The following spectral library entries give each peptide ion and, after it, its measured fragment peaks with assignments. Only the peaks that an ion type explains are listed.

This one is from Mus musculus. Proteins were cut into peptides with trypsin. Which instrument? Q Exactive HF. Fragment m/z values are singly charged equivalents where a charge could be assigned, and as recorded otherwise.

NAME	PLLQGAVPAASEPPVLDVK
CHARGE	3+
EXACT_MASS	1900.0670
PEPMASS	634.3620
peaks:
1054.575|4 <y10>
983.542|8 <y9>
878.502|4 <y8-18>
847.505|14 <b9>
776.467|5 <b8>
767.466|100 <y7>
749.449|6 <y7-18>
679.415|45 <b7>
670.414|21 <y6>
662.393|4 <b7-17>
651.418|9 <a7>
621.358|9 <internal PPVLDV>
580.345|26 <b6>
552.354|7 <a6>
522.293|41 <internal PPVLD>
474.293|8 <y4>
456.212|3 <internal PAASE>
452.287|15 <b4>
425.240|12 <internal PVLD>
407.267|7 <internal PPVL>
361.209|3 <y3>
356.192|4 <internal QGAV>
339.204|3 <internal AVPA>
327.167|3 <internal PAAS>
325.188|3 <internal GAVP>
324.228|9 <b3>
310.211|4 <internal PVL>
294.180|7 <internal PPV>
257.123|6 <internal QGA>
246.181|20 <y2>
242.150|3 <internal LQ>
240.134|11 <internal PAA>
228.170|3 <y2-18>
228.134|3 <internal GAV>
217.082|5 <internal SE>
211.144|9 <b2>
199.071|5 <internal SE-18>
197.129|5 <internal VP>
189.087|3 <internal SE-28>
183.149|9 <a2>
169.133|6 <internal VP-28>
169.097|15 <internal PA>
147.113|5 <y1>
141.102|9 <internal PA-28>
Est. probability: 0.99

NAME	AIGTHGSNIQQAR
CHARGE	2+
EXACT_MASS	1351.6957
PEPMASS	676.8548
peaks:
1168.575|28 <y11>
1010.510|72 <y9>
873.453|100 <y8>
816.431|22 <y7>
729.394|8 <y6>
712.376|4 <y6-17>
668.345|7 <prec-17^2>
667.849|4 <prec-18^2>
615.348|6 <y5>
575.788|6 <y11-18^2>
556.282|8 <y10^2>
502.270|16 <y4>
496.750|6 <y9-18^2>
480.258|7 <b5>
452.262|4 <a5>
374.212|5 <y3>
296.134|6 <internal GTH>
246.156|8 <y2>
242.150|9 <b3>
195.088|9 <internal HG>
185.129|13 <b2>
175.118|25 <y1>
158.092|4 <y1-17>
157.133|33 <a2>
110.071|46 <immonium H>
Est. probability: 0.99